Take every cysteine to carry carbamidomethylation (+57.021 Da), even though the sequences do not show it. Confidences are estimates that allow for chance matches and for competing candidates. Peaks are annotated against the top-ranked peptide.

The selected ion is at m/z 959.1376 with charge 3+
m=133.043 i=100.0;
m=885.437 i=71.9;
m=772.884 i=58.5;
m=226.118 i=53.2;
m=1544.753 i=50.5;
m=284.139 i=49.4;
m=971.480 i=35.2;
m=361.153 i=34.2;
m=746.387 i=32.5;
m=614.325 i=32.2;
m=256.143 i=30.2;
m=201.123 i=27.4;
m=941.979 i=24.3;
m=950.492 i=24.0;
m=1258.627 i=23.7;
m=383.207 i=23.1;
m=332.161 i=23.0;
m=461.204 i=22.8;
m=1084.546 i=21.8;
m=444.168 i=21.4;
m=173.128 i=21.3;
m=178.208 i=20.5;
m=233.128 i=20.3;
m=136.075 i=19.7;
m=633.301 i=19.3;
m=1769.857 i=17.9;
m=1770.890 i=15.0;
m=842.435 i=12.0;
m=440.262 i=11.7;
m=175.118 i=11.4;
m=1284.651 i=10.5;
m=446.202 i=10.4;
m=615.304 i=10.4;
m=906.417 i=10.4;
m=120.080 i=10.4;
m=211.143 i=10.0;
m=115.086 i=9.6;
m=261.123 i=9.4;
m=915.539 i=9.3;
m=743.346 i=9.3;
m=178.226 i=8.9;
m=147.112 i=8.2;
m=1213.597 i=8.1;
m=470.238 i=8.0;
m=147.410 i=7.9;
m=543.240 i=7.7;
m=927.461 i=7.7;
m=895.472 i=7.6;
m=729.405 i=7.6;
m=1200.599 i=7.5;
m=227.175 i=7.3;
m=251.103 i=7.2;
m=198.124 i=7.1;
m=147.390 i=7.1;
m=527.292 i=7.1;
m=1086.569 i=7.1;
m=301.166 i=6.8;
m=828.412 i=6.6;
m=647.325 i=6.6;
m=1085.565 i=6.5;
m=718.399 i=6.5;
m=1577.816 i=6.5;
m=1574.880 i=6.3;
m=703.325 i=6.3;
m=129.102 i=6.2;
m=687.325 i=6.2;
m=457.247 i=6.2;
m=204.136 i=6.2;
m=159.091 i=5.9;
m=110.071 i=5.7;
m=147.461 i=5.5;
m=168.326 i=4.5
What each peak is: 110.071 -> Imm-H | 129.102 -> y1-H2O | 133.043 -> Imm-C(cam) | 136.075 -> Imm-Y | 147.112 -> y1 | 159.091 -> Imm-W | 173.128 -> a2 | 198.124 -> int(PQ-CO) | 201.123 -> b2 | 204.136 -> y2 | 211.143 -> int(LP) | 226.118 -> int(PQ) | 233.128 -> int(PY-CO) | 251.103 -> int(SY) | 256.143 -> int(PW-CO) | 261.123 -> int(PY) | 284.139 -> int(PW) | 332.161 -> int(PYA) | 361.153 -> b3 | 383.207 -> int(PWV) | 440.262 -> y4 | 444.168 -> int(CPW) | 461.204 -> int(PYAE) | 470.238 -> int(PWVS) | 527.292 -> y5 | 543.240 -> int(CPWV) | 614.325 -> y6 | 633.301 -> int(PWVSY) | 703.325 -> int(PYAELE) | 743.346 -> b6 | 746.387 -> int(PWVSYL) | 772.884 -> y14^2 | 842.435 -> y8 | 885.437 -> y16^2 | 941.979 -> y17^2 | 971.480 -> y9 | 1084.546 -> y10 | 1085.565 -> y10 isotope | 1086.569 -> y10 2nd isotope | 1200.599 -> y21-H2O^2 | 1213.597 -> y11 | 1284.651 -> y12 | 1544.753 -> y14 | 1769.857 -> y16 | 1770.890 -> y16 isotope
Peptide call: SLCPWVSYLPQPYAELEEVSSHVGK, probability 99%
Mods: only the fixed ones
Error: +0.4 ppm
Explained intensity: 80%
Order not fixed by the main ion series: S1-L2, P4-V6, S7-Y8, P10-Q11, P12-Y13, E18-V19, H22-V23

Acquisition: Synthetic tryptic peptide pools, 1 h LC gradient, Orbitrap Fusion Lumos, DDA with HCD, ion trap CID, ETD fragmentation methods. Recorded for this sample: run type: standard; material: synthetic tryptic peptide pool. Note that fragmentation was by HCD. These are synthetic peptides, not a digest.